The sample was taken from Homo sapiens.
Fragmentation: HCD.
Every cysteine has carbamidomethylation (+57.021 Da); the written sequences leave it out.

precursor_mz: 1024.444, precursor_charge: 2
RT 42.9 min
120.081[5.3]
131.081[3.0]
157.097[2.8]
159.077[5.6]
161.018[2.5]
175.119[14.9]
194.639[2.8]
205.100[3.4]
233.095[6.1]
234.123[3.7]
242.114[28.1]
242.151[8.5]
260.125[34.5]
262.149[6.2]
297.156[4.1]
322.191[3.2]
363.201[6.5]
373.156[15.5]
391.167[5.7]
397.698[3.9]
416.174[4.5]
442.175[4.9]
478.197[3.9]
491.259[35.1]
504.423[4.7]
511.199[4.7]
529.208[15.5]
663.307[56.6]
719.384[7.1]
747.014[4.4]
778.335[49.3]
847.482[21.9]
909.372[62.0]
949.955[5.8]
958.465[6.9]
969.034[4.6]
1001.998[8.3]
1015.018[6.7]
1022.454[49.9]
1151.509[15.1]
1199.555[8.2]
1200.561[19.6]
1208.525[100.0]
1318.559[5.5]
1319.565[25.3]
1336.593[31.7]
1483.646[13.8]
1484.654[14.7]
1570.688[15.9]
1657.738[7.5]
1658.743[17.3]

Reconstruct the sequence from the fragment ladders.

Precursor record: m/z 1024.444 | charge 2+ | neutral mass 2046.873 Da.

y series | from C-terminus | start H2O + H+ (19.018):
y1 175.119: +156.101 = R
y2 262.149: +87.030 = S
y3 363.201: +101.052 = T
y4 491.259: +128.058 = Q
y6 663.307: +172.048 = a gap that could be D + G
y7 778.335: +115.028 = D
y8 909.372: +131.037 = M
y9 1022.454: +113.082 = L/I
y10 1151.509: +129.055 = E
y11 1208.525: +57.016 = G
y12 1336.593: +128.068 = Q
y13 1483.646: +147.053 = F
y14 1570.688: +87.042 = S
y15 1657.738: +87.050 = S
MH+ minus the last y ion: 390.14 = residues not identified by this step

b-ion series, N-terminus onward, starting at 1.007 (a proton):
b2 159.077: +158.070 = a gap that could be A + S, or G + T
b3 260.125: +101.048 = T
b4 391.167: +131.042 = M
b5 478.197: +87.030 = S

What the steps support is <gap 158.070>TMSSFQGELMD<gap 172.048>QTSR; they leave the rest open. Read L as L or I.

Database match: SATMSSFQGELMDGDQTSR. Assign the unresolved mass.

Gap 158.070 -> SA (158.069)
Gap 172.048 -> GD (172.048)
The whole peptide comes to 2046.862 Da, against 2046.873 measured.

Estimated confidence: 99%
Peaks accounted for: imm(F) = 120.081, a2 = 131.081, b2 = 159.077, y1 = 175.119, int(TM-CO) = 205.100, int(TM) = 233.095, b3-H2O = 242.114, b3 = 260.125, y2 = 262.149, y3 = 363.201, b4-H2O = 373.156, b4 = 391.167, b5 = 478.197, y4 = 491.259, y6 = 663.307, y7 = 778.335, y8 = 909.372, y9 = 1022.454, y10 = 1151.509, y11 = 1208.525, y12-H2O = 1318.559, y12-NH3 = 1319.565, y12 = 1336.593, y13 = 1483.646, y13 isotope = 1484.654, y14 = 1570.688, y15 = 1657.738